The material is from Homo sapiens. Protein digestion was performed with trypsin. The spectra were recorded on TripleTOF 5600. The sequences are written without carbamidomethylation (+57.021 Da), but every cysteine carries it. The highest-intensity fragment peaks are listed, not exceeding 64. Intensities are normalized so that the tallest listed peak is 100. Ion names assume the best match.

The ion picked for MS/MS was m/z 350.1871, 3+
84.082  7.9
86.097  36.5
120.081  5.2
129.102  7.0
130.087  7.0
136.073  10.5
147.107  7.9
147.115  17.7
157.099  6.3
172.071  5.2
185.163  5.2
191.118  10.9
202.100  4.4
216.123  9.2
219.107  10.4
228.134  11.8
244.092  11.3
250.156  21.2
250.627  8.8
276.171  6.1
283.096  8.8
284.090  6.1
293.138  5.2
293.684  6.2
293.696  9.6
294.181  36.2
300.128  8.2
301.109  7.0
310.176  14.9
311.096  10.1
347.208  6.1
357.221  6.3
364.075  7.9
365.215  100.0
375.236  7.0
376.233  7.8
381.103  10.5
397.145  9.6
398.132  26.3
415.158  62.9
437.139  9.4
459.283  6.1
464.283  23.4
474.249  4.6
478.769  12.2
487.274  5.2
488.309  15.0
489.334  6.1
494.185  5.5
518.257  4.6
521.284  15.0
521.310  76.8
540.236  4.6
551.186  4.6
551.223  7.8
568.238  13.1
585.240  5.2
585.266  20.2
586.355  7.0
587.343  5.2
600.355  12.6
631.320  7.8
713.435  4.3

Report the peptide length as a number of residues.
The peptide has 10 residues.

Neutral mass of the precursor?
From (m/z − 1.00728) × 3 we get 1047.539 Da.

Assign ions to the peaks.
| m/z | ion |
|---|---|
| 147.115 | y1 |
| 294.181 | y2 |
| 365.215 | y3 |
| 464.283 | y4 |
| 521.310 | y5 |
| 172.071 | b2 |
| 300.128 | b3 |
| 415.158 | b4 |
| 585.266 | b6 |
| 129.102 | y1-H2O |
| 130.087 | y1-NH3 |
| 276.171 | y2-H2O |
| 347.208 | y3-H2O |
| 397.145 | b4-H2O |
| 398.132 | b4-NH3 |
| 568.238 | b6-NH3 |
| 157.099 | int. GV |
| 228.134 | int. GVA |
| 244.092 | int. QD |
| 86.097 | imm(L/I) |
| 120.081 | imm(F) |

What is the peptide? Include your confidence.
NGQDLGVAFK [0.90]

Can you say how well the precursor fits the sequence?
Using the theoretical m/z of 350.1856, one obtains an error of +4.3 ppm.